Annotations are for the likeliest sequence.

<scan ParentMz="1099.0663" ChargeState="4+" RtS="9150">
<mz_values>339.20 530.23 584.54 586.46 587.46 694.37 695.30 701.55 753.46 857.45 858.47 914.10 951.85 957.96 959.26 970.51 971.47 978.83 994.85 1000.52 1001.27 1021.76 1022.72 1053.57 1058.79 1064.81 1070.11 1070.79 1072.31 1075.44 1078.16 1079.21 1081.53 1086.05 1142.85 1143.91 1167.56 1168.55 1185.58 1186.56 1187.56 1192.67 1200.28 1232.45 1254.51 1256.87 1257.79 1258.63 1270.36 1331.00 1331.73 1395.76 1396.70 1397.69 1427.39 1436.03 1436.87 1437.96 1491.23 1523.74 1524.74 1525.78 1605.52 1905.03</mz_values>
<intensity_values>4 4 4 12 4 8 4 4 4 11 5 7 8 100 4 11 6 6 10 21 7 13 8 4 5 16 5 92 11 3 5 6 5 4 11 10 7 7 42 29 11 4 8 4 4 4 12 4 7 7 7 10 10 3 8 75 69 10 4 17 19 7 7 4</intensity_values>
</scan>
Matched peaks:
  586.46 y3 +PIK[TMT6plex]
  701.55 y4 +D
  1058.79 y5 +K[TMT6plex]
  914.10 y11^2+
  1021.76 y13^2+ +SQ
  1086.05 y14^2+ +E
  1142.85 y15^2+ +L
  1331.00 y18^2+ +M[Oxidation]DN
  1436.03 y20^2+ +PL
  957.96 y20^3+
  1000.52 y21^3+ +Q
  694.37 b4
  857.45 b5 +Y
  970.51 b6 +L
  1185.58 b8 +QS
  1395.76 b10 +PL
  1523.74 b11 +Q
  1081.53 b7-17
  1168.55 b8-17
  587.46 y3 iso1
  695.30 b4 iso1
  858.47 b5 iso1
  971.47 b6 iso1
  1186.56 b8 iso1
  1396.70 b10 iso1
  1524.74 b11 iso1
Peptide matches:
  [TMT6plex]-GYEDYLQSPLQPLM[Oxidation]DNLESQTYEVFEK[TMT6plex]DPIK[TMT6plex] (99%)
Molecular formula: C190[13C]12H309N40[15N]3O63S
Calculated mass: 4392.2332 Da
Share of listed intensity explained: 53%
Backbone bonds with an ion: 14 of 30
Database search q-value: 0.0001
From protein: Protein arginine N-methyltransferase 5 (PRMT5, O14744)
Protein positions: 303-333
Protein's organism: Homo sapiens
Neutral mass: 4392.236 Da

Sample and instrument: Organism: Homo sapiens. Digestion was done with trypsin. Mass spectrometer Orbitrap Fusion Lumos, fragmentation CID. Fragment tolerance: 0.5 m/z.